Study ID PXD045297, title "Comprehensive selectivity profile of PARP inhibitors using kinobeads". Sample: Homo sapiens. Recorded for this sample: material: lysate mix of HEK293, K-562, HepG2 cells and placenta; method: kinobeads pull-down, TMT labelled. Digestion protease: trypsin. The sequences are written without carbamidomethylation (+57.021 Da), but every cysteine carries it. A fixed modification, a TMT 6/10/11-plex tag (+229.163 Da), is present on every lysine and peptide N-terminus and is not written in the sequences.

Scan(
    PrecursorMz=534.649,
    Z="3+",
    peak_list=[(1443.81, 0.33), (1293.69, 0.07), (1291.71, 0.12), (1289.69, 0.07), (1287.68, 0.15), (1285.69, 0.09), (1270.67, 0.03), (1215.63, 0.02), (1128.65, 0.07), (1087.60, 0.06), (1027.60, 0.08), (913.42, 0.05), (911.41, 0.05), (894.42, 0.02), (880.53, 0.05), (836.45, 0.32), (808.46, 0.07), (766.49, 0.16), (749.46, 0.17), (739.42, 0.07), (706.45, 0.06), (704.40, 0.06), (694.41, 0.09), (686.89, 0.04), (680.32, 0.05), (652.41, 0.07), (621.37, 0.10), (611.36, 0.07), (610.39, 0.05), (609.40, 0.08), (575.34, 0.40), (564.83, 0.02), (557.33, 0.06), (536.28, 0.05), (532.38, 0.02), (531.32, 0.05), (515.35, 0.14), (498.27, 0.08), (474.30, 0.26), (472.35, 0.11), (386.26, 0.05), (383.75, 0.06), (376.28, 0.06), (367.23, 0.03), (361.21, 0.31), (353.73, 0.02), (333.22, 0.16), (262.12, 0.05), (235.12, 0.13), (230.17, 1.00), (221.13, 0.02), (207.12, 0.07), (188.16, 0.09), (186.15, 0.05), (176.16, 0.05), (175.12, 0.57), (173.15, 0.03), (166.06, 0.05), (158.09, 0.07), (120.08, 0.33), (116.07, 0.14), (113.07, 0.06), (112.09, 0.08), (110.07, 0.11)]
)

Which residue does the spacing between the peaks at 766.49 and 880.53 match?
For a gap of 114.04, the match is asparagine (N), with residue mass 114.04.

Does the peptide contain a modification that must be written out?
No reportable modification.

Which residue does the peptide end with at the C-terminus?
R = arginine.

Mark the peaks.
m/z 110.07: imm H
m/z 112.09: imm R-17
m/z 120.08: imm F
m/z 158.09: y1-17
m/z 175.12: y1
m/z 207.12: internal PH-28
m/z 230.17: whole tag
m/z 235.12: internal PH
m/z 262.12: internal FN
m/z 333.22: a1
m/z 361.21: b1
m/z 383.75: y4(2+)
m/z 474.30: b2
m/z 515.35: y2-17
m/z 532.38: y2
m/z 557.33: b3-18
m/z 564.83: y7(2+)
m/z 575.34: b3
m/z 621.37: y8(2+)
m/z 652.41: y3-17
m/z 704.40: b4-18
m/z 749.46: y4-17
m/z 766.49: y4
m/z 808.46: a5
m/z 836.45: b5
m/z 880.53: y5
m/z 1027.60: y6
m/z 1128.65: y7

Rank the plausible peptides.
- MLTFNPHKR (confidence 0.99)

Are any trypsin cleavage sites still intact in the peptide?
The missed-cleavage count is 1, with no cut after K8.